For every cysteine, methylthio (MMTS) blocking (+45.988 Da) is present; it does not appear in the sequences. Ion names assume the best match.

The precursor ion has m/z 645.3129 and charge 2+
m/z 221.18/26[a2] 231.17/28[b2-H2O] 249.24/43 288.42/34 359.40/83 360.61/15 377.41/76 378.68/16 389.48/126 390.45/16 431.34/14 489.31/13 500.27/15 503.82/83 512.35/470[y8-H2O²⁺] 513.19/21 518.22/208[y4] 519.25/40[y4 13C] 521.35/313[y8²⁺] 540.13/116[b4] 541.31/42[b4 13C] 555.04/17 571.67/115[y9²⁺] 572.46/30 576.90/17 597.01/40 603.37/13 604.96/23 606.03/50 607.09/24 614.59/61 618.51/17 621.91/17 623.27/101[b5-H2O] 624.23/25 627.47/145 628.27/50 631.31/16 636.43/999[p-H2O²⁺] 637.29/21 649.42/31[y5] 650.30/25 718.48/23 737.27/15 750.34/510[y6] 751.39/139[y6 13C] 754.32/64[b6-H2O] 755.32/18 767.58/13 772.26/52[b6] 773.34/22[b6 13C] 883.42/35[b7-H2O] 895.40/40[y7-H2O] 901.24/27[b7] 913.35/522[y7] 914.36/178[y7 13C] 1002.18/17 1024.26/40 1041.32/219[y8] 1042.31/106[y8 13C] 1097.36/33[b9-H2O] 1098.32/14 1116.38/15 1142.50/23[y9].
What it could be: {"FTQYTMETLR": 0.99}
Formula: C57H88N14O18S
Monoisotopic mass: 1288.6122 Da
Mass error: -0.7 ppm
Intensity explained: 77%
Bonds covered: 7 of 9
Source protein: Alpha-actinin, sarcomeric (BEMITA_LOCUS5431, A0A9P0A885)
Organism: Bemisia tabaci
Stretches of unproven order: T8-R10

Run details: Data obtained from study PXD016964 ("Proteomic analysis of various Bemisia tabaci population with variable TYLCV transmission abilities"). Sample species: Bemisia tabaci. Recorded for this sample: material: whole adult insects; medium: cotton seedlings. Digestion was done with trypsin. The data come from LTQ Orbitrap Velos. Fragments were measured at unit resolution, so match them within 0.5 m/z.